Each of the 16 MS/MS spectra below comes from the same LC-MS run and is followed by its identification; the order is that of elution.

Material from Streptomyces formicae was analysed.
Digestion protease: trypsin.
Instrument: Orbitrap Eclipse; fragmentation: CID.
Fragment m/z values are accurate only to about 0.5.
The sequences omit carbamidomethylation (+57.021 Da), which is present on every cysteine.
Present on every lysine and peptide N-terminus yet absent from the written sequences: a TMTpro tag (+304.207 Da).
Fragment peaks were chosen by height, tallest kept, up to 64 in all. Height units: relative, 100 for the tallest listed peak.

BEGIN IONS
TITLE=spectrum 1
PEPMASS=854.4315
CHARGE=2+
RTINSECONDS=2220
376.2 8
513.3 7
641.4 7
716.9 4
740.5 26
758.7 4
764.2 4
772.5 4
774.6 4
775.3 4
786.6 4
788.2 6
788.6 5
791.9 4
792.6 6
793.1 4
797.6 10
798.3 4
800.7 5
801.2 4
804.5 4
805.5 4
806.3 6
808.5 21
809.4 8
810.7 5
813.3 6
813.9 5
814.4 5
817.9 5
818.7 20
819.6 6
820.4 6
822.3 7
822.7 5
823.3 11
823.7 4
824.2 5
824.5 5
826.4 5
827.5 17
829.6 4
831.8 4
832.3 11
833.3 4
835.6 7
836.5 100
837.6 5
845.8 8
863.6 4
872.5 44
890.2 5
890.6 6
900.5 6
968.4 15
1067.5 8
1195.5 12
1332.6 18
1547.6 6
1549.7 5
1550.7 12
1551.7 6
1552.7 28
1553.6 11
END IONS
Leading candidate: AHQVCPYSNATR (high, 99%)
Modified residues: only the fixed ones; Precursor mass error: +0.1 ppm; Protein: Organic hydroperoxide resistance protein (KY5_2484c, A0A291Q7C5)
Labelled peaks:
b1+: 376.2
b2+: 513.3
b3+: 641.4
b4+: 740.5
y7+: 808.5
y7+ M+1: 809.4
a5+: 872.5
b5+: 900.5
y8+: 968.4
y9+: 1067.5
y10+: 1195.5
y11+: 1332.6

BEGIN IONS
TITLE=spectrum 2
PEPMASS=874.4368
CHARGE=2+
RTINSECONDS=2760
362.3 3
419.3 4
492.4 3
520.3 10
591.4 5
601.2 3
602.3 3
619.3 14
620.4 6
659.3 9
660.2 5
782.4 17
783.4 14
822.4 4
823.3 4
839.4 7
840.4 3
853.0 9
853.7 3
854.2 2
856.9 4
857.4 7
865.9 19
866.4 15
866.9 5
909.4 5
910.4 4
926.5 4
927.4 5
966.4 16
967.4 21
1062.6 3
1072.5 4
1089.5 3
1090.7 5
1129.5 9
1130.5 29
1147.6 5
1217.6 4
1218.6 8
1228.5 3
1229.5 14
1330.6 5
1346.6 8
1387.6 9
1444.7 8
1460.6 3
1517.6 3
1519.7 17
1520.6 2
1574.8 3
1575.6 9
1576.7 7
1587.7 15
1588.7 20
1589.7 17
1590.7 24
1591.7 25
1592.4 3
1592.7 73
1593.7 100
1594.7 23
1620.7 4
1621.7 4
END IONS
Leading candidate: GGTVYGSYGAQNGGR (fairly high, 90%)
Modified residues: only the fixed ones; Precursor mass error: -1.1 ppm; Protein: Putative large secreted protein (KY5_1825, A0A291Q5T2)
Labelled peaks:
b1+: 362.3
b2+: 419.3
a3+: 492.4
b3+: 520.3
a4+: 591.4
b4-H2O+: 601.2
y6+: 602.3
b4+: 619.3
b4+ M+1: 620.4
y7+: 659.3
y7+ M+1: 660.2
b5+: 782.4
b6+: 839.4
b6+ M+1: 840.4
precursor-NH3++: 866.4
y9+: 909.4
b7+: 926.5
y10+: 966.4
b8-NH3+: 1072.5
b8+: 1089.5
y11+: 1129.5
b10+: 1217.6
y12+: 1228.5

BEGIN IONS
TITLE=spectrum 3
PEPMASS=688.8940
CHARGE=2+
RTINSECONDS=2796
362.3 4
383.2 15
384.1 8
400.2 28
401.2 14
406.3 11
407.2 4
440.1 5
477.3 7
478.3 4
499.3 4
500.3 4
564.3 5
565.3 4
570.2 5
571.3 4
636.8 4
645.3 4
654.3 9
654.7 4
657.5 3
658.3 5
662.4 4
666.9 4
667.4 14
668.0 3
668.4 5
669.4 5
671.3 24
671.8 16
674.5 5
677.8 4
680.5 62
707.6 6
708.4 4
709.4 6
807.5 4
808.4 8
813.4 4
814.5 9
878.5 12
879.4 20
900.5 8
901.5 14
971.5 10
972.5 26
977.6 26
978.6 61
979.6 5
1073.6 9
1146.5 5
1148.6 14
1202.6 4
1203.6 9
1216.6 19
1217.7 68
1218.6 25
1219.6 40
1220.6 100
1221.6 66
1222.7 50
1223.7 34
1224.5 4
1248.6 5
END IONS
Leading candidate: TASGSVAVPGAR (high, 99%)
Modified residues: only the fixed ones; Precursor mass error: -0.7 ppm; Protein: DUF3097 domain-containing protein (KY5_2672, A0A291Q7C9)
Labelled peaks:
y4-NH3+: 383.2
y4+: 400.2
b1+: 406.3
b1+ M+1: 407.2
b2+: 477.3
y5+: 499.3
b3+: 564.3
b5+: 708.4
b6+: 807.5
y9+: 813.4
b7+: 878.5
y10+: 900.5
y11+: 971.5
b8+: 977.6
b11+: 1202.6

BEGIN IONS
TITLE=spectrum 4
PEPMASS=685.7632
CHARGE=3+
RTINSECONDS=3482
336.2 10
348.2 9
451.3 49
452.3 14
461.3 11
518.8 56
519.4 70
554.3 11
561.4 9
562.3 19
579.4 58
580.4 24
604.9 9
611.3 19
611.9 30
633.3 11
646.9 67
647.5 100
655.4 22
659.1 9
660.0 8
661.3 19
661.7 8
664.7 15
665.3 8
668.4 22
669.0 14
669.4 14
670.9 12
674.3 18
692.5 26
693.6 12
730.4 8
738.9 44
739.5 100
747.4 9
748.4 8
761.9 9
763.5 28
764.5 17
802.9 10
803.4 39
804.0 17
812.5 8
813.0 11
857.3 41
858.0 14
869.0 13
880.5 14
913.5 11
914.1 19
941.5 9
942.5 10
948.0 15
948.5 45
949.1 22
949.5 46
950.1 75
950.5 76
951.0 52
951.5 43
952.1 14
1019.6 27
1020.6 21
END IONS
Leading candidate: KIADANAAIQK (high, 99%)
Modified residues: only the fixed ones; Precursor mass error: +0.4 ppm; Protein: Small secreted protein (KY5_4363, A0A291QCF2)
Labelled peaks:
y1+: 451.3
y1+ M+1: 452.3
b3++: 461.3
b4++: 518.8
b5++: 554.3
y2-H2O+: 561.4
y2-NH3+: 562.3
y2+: 579.4
y2+ M+1: 580.4
b6++: 611.3
b7++: 646.9
y3+: 692.5
y3+ M+1: 693.6
b9++: 738.9
y4+: 763.5
y4+ M+1: 764.5
b10++: 803.4
y6+: 948.5
y7+: 1019.6
y7+ M+1: 1020.6

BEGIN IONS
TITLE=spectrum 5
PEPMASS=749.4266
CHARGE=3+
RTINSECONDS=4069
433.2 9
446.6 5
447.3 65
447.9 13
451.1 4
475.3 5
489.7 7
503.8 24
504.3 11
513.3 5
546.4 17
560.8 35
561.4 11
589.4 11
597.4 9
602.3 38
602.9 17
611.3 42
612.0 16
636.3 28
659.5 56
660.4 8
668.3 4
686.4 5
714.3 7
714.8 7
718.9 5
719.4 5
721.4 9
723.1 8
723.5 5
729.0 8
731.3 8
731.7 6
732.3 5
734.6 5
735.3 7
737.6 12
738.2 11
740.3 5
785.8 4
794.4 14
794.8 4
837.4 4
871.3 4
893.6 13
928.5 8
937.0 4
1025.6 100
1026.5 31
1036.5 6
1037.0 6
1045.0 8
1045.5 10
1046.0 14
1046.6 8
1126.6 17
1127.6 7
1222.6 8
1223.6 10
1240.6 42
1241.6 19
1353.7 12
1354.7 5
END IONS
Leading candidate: AVALPHINTPGGQLAQQAR (high, 99%)
Modified residues: only the fixed ones; Precursor mass error: -1.6 ppm; Protein: Acylhydrolase (KY5_6656c, A0A291QJN2)
Labelled peaks:
a2+ or b6++: 447.3
b2+: 475.3
b7++: 503.8
y10++: 513.3
b3+: 546.4
b8++: 560.8
b9-H2O++: 602.3
b9++: 611.3
b4+: 659.5
b4+ M+1: 660.4
y6+: 686.4
y15++: 794.4
b14++: 837.4
y8+: 871.3
b6+: 893.6
y9+: 928.5
b16++: 937.0
y10+: 1025.6
y10+ M+1: 1026.5
b18++: 1036.5
y11+: 1126.6
y11+ M+1: 1127.6
y12-H2O+: 1222.6
y12+: 1240.6
y12+ M+1: 1241.6
y13+: 1353.7
y13+ M+1: 1354.7

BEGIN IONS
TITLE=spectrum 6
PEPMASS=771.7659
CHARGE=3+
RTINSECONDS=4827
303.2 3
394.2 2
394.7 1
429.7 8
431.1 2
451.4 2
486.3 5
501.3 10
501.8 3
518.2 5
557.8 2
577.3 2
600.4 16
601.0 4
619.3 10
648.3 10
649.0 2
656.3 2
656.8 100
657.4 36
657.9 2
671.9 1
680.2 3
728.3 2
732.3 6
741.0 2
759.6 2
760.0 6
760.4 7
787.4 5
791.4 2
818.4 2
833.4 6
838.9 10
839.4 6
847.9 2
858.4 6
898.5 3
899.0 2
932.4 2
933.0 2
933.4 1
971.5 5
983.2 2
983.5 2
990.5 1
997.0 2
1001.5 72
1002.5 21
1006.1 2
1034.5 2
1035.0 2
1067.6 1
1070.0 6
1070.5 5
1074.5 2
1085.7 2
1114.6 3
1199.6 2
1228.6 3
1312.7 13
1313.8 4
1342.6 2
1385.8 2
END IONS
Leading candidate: GGTGPIALNNLPATLTSQGAR (high, 99%)
Modified residues: only the fixed ones; Precursor mass error: -0.6 ppm; Protein: Htaa domain-containing protein (KY5_2269c, A0A291Q726)
Labelled peaks:
y3+: 303.2
b7++: 429.7
y10++: 501.3
y5+: 518.2
b4+: 577.3
b10++: 600.4
y6+: 619.3
b11-H2O++ or b11-NH3++: 648.3
b5-H2O+: 656.3
b11++: 656.8
y14++: 728.3
y7+: 732.3
b13++: 741.0
b6+: 787.4
y8+: 833.4
b15-H2O++: 838.9
b7+: 858.4
b16++: 898.5
b8+: 971.5
y10+: 1001.5
y10+ M+1: 1002.5
b19++: 1034.5
b20++: 1070.0
b9+: 1085.7
y11+: 1114.6
b10+: 1199.6
y12+: 1228.6
b11+: 1312.7
b11+ M+1: 1313.8
y13+: 1342.6

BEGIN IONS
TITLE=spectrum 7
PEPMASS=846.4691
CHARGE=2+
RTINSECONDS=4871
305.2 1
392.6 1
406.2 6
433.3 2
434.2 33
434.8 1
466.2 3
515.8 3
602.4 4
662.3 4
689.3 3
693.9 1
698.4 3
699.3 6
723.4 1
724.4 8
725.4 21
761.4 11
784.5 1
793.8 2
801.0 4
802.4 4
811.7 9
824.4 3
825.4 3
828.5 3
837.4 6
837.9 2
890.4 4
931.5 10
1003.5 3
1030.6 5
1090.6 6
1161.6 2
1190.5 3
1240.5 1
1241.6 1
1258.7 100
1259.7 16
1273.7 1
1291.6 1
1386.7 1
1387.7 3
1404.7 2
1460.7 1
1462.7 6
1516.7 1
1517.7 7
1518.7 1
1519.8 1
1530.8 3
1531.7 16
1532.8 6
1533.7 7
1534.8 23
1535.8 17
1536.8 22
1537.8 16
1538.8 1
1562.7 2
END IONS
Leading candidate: EPASLEVCTLLR (high, 99%)
Modified residues: only the fixed ones; Precursor mass error: -0.7 ppm
Labelled peaks:
a1+: 406.2
b1+: 434.2
b3+: 602.4
y5+: 662.3
b4+: 689.3
y6+: 761.4
b5-H2O+: 784.5
b5+: 802.4
precursor-H2O++: 837.4
y7+: 890.4
b6+: 931.5
y8+: 1003.5
b7+: 1030.6
y9+: 1090.6
b8+: 1190.5
y11+: 1258.7
y11+ M+1: 1259.7
b9-H2O+: 1273.7
b9+: 1291.6
b10-NH3+: 1387.7
b10+: 1404.7
b11+: 1517.7
b11+ M+1: 1518.7

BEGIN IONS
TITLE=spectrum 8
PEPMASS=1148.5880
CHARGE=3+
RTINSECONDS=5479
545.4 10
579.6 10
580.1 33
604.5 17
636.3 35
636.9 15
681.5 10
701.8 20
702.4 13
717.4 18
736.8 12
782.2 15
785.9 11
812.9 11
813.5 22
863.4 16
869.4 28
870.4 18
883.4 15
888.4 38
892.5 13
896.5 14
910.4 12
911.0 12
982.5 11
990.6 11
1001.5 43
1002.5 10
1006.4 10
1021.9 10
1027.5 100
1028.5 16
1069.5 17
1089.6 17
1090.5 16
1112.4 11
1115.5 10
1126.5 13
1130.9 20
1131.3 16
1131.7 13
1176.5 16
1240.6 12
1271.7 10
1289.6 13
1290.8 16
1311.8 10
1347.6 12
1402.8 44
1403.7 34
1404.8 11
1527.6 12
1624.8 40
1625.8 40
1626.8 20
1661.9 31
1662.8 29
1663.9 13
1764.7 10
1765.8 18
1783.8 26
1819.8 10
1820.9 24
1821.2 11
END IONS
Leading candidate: EAVLGSEVSLICVGTPSEANGSLSTTYLER (high, 99%)
Modified residues: only the fixed ones; Precursor mass error: -1.2 ppm; Protein: GDP-mannose 6-dehydrogenase (KY5_0166c, A0A291Q116)
Labelled peaks:
y4+: 580.1
b4+: 717.4
y15++: 812.9
y16++: 863.4
y7+: 869.4
y7+ M+1: 870.4
b15++: 910.4
y8+: 982.5
b7+: 990.6
y19++: 1021.9
y9+: 1069.5
b8+: 1089.6
y10+: 1126.5
b9+: 1176.5
y11+: 1240.6
b10-H2O+: 1271.7
b10+: 1289.6
y12+: 1311.8
b11+: 1402.8
b11+ M+1: 1403.7
y14+: 1527.6
y15+: 1624.8
y15+ M+1: 1625.8
b13+: 1661.9
b13+ M+1: 1662.8
y17-NH3+: 1765.8

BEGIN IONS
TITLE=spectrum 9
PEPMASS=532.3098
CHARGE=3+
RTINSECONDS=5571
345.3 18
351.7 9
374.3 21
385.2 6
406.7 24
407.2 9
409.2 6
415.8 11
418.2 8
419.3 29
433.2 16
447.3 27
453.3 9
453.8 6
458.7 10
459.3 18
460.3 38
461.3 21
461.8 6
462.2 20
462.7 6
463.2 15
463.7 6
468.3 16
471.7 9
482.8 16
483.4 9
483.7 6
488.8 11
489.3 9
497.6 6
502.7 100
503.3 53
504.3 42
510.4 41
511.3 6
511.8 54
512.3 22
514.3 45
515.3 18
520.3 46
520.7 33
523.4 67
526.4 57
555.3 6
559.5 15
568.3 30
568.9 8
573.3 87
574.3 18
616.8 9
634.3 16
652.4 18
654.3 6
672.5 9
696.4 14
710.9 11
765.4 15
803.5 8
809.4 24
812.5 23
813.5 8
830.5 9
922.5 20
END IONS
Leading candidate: YPSLGTVLDGLR (high, 99%)
Modified residues: only the fixed ones; Precursor mass error: +1.5 ppm; Protein: Cell division protein FtsI [Peptidoglycan synthetase] (KY5_3357, A0A291QA78)
Labelled peaks:
y3+: 345.3
y8++: 415.8
y4+: 460.3
b1+: 468.3
b7-H2O++: 502.7
b7++: 511.8
precursor-H2O+++: 526.4
b8++: 568.3
y5+: 573.3
y5+ M+1: 574.3
b3-H2O+: 634.3
b3+: 652.4
y6+: 672.5
b11++: 710.9
b4+: 765.4
y8+: 830.5

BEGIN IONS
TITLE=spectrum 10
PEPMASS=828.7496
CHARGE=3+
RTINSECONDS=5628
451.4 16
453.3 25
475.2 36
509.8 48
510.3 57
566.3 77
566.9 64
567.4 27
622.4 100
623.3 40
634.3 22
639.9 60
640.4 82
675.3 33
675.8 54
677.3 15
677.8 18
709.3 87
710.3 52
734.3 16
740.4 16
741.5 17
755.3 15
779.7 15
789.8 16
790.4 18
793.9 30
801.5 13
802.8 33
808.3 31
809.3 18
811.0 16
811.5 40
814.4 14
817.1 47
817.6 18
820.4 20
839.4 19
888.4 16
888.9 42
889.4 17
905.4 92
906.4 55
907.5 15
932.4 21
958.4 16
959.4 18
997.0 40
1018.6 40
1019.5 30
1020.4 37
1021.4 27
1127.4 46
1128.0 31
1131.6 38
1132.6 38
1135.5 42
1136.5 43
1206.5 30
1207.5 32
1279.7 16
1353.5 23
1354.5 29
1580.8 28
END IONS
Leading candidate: GM[Oxidation]IPGEILFADDPVSFNEGR (fairly high, 95%)
Modified residues: oxidation on M2; Precursor mass error: -2.3 ppm; Protein: Urease subunit beta (ureB, A0A291Q1B3)
Labelled peaks:
y8++ or b6++: 453.3
y4+: 475.2
b3+ or y5+: 622.4
b10++: 675.8
y12++: 677.8
y6+: 709.3
y6+ M+1: 710.3
y13++: 734.3
y7+: 808.3
y7+ M+1: 809.3
b13++: 839.4
b14++: 888.9
y8+: 905.4
y8+ M+1: 906.4
y17++ or b15++: 932.4
b7+: 1018.6
b7+ M+1: 1019.5
y9+: 1020.4
y9+ M+1: 1021.4
b18++: 1127.4
b8+: 1131.6
y10+: 1135.5
y11+: 1206.5
y12+: 1353.5

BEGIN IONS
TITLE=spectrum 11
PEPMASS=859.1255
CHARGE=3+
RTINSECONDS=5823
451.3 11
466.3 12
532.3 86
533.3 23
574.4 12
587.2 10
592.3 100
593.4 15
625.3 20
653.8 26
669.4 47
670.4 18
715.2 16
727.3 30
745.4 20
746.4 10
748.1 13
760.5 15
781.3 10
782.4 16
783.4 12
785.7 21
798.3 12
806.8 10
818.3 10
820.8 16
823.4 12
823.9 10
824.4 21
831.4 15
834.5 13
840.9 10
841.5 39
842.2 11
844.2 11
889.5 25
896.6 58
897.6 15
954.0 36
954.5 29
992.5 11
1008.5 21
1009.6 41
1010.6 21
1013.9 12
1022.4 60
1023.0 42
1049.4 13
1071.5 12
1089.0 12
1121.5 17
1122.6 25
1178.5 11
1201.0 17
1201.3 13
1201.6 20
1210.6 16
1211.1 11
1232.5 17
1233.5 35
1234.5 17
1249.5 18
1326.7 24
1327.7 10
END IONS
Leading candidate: STVPAECEAGFLINLHPFLR (high, 99%)
Modified residues: only the fixed ones; Precursor mass error: -1.6 ppm; Protein: Zinc carboxypeptidase (KY5_1872c, A0A291Q522)
Labelled peaks:
y4+: 532.3
y4+ M+1: 533.3
b3+: 592.3
b3+ M+1: 593.4
b10++: 653.8
y5+: 669.4
y5+ M+1: 670.4
b11++: 727.3
b5+: 760.5
y6+: 782.4
b13-H2O++: 831.4
b13++: 840.9
y14++: 844.2
b6+: 889.5
y7+: 896.6
b15++: 954.0
y17++ or y8-NH3+: 992.5
y8+: 1009.6
y8+ M+1: 1010.6
b16++: 1022.4
b17++: 1071.5
y9+: 1122.6
b8+: 1178.5
b19++: 1201.3
b9+: 1249.5
y11+: 1326.7
y11+ M+1: 1327.7

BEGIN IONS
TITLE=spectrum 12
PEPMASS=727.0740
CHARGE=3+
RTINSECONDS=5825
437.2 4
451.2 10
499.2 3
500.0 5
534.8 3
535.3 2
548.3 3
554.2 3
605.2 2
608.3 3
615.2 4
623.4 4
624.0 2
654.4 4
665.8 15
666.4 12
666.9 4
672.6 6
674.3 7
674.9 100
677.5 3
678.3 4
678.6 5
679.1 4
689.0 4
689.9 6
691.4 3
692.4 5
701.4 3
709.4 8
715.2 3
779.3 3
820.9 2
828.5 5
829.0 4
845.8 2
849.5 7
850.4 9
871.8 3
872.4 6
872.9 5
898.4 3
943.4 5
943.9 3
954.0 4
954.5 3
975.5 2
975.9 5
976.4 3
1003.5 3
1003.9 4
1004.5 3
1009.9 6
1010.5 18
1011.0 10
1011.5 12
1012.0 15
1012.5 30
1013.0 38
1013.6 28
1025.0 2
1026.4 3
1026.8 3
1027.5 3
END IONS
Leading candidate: MKEAFDLLGEYVR (fairly high, 90%)
Modified residues: only the fixed ones; Precursor mass error: -0.1 ppm; Protein: Xylose isomerase (xylA, A0A291Q1V4)
Labelled peaks:
y3+: 437.2
y5+: 623.4
b6++: 665.8
y7+: 849.5
b2-H2O+: 850.4

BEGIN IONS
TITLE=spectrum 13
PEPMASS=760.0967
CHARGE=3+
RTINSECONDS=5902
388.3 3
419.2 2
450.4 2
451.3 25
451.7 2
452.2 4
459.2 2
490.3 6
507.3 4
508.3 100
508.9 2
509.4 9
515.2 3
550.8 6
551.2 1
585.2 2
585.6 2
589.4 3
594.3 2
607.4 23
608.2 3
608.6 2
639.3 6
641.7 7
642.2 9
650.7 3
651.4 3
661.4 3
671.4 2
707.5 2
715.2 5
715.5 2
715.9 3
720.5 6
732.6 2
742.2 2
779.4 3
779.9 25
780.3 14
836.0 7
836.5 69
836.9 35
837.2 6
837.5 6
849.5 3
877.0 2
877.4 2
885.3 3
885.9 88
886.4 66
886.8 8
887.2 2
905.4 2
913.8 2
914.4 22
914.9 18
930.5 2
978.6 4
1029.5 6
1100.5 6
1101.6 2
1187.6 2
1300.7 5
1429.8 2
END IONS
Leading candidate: NPDLADVASLEELVGK (high, 99%)
Modified residues: only the fixed ones; Precursor mass error: -1.3 ppm; Protein: 6-phosphogluconate dehydrogenase, decarboxylating (KY5_4064, A0A291QBT1)
Labelled peaks:
b1+: 419.2
y1+: 451.3
y2-H2O+: 490.3
y2+: 508.3
b8++: 550.8
y3-H2O+: 589.4
b9++: 594.3
y3+: 607.4
b10-H2O++ or b10-NH3++: 642.2
y4+: 720.5
y11++: 732.6
b12++: 779.9
b13++: 836.5
y5+: 849.5
b14-H2O++: 877.0
b14++: 885.9
b15++: 914.4
b6+: 930.5
y6+: 978.6
b7+: 1029.5
b8+: 1100.5
b8+ M+1: 1101.6
b9+: 1187.6
b10+: 1300.7

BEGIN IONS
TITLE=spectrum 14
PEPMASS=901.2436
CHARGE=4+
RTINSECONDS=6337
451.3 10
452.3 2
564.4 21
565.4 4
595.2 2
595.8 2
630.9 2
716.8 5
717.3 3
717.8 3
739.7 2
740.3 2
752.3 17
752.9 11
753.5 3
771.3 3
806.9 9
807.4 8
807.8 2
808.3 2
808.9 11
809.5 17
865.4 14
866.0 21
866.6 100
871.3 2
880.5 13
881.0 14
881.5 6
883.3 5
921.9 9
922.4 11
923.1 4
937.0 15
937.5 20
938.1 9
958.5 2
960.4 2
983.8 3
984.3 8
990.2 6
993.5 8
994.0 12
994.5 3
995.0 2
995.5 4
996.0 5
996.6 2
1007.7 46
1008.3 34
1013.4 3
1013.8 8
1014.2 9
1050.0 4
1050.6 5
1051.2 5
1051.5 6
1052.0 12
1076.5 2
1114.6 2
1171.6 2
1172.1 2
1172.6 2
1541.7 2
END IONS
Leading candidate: NLEQTGEIADGALLIFPAAEHLEETALK (fairly high, 90%)
Modified residues: only the fixed ones; Precursor mass error: -2.3 ppm; Protein: Putative ATP/GTP-binding protein (KY5_1502c, A0A291Q429)
Labelled peaks:
y1+: 451.3
y1+ M+1: 452.3
y2+: 564.4
y2+ M+1: 565.4
b12++: 752.3
b4-H2O+: 771.3
y12++: 806.9
b13++: 808.9
b14++: 866.0
y13++: 881.0
b15++: 922.4
y14++: 937.5
y15++: 994.0
b16++: 995.5
y16++: 1050.0
b7+: 1076.5

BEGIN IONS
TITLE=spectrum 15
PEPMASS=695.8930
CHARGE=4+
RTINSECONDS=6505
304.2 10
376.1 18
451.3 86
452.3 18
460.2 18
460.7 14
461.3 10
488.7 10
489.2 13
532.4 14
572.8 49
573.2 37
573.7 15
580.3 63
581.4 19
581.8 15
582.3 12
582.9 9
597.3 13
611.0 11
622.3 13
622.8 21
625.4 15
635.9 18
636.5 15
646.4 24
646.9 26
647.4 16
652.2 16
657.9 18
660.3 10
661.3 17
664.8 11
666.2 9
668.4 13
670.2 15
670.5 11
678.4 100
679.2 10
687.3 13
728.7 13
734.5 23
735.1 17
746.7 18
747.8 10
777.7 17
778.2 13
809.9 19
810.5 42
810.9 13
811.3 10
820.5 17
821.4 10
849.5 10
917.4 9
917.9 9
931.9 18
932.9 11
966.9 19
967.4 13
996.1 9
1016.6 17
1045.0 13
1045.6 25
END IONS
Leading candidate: LICEVGSVEEAEIVVGVLEK (fairly high, 90%)
Modified residues: only the fixed ones; Precursor mass error: -3.9 ppm; Protein: 3,7-dideoxy-D-threo-hepto-2, 6-diulosonate synthase (KY5_6733, A0A291QJ63)
Labelled peaks:
y1+: 451.3
y1+ M+1: 452.3
y2+: 580.3
y2+ M+1: 581.4
b11++: 746.7
y12++: 810.5
b4+: 820.5
b4+ M+1: 821.4
y5+: 849.5
y17++ or b7-H2O+: 1045.6

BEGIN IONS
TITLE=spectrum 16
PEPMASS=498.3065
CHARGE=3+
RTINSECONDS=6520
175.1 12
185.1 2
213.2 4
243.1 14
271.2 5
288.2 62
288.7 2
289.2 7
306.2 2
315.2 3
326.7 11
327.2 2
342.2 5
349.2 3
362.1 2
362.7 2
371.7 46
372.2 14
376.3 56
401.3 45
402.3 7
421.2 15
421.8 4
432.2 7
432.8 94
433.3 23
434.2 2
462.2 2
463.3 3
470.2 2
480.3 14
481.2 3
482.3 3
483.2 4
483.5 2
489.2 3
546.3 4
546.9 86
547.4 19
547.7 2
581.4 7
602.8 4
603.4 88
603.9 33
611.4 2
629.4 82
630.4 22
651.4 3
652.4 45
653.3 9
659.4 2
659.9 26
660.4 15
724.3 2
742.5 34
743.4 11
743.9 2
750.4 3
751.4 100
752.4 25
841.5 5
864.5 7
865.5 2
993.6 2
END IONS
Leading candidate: EFAVLEVLLR (high, 99%)
Modified residues: only the fixed ones; Precursor mass error: -0.6 ppm; Protein: Transcriptional regulatory protein CutR (KY5_5991, A0A291QH18)
Labelled peaks:
y1+: 175.1
y2-NH3+: 271.2
y2+: 288.2
y5++: 315.2
b3++: 326.7
y6++: 371.7
b4++: 376.3
y3+: 401.3
y3+ M+1: 402.3
y7++: 421.2
b5++: 432.8
y4-H2O+: 482.3
b7++: 546.9
b2+: 581.4
b8++: 603.4
y5-H2O+: 611.4
y5+: 629.4
y5+ M+1: 630.4
b3+: 652.4
b3+ M+1: 653.3
b9++: 659.9
y6+: 742.5
y6+ M+1: 743.4
b4+: 751.4
b4+ M+1: 752.4
y7+: 841.5
b5+: 864.5
b5+ M+1: 865.5
b6+: 993.6